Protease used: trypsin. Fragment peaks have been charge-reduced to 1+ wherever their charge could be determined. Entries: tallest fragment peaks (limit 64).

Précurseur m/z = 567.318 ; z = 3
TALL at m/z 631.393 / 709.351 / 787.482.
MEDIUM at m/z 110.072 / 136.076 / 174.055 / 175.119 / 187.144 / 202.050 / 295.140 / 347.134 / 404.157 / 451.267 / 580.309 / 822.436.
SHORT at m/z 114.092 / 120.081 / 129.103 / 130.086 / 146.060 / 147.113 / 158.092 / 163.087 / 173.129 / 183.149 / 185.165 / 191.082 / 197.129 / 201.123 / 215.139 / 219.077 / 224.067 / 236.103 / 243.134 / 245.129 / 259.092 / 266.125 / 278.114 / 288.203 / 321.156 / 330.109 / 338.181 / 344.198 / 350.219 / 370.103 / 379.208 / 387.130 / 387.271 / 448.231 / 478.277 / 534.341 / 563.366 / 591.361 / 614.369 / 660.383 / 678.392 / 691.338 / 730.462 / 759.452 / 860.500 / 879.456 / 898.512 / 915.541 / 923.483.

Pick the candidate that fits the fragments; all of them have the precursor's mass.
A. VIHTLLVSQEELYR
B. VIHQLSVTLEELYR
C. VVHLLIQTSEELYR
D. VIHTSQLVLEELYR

Option B, VIHQLSVTLEELYR. Matched b and y ions stand at 6 for A, 11 for B, 5 for C and 7 for D.

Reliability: 99%
Explained peaks:
110.072: immonium H
136.076: immonium Y
158.092: y1-NH3
175.119: y1
185.165: a2
321.156: y2-NH3
338.181: y2
350.219: b3
379.208: internal-IHQ
451.267: y3
478.277: b4
563.366: a5
580.309: y4
591.361: b5
660.383: b6-H2O
678.392: b6
691.338: y5-H2O
709.351: y5
759.452: b7-H2O
822.436: y6
860.500: b8-H2O
923.483: y7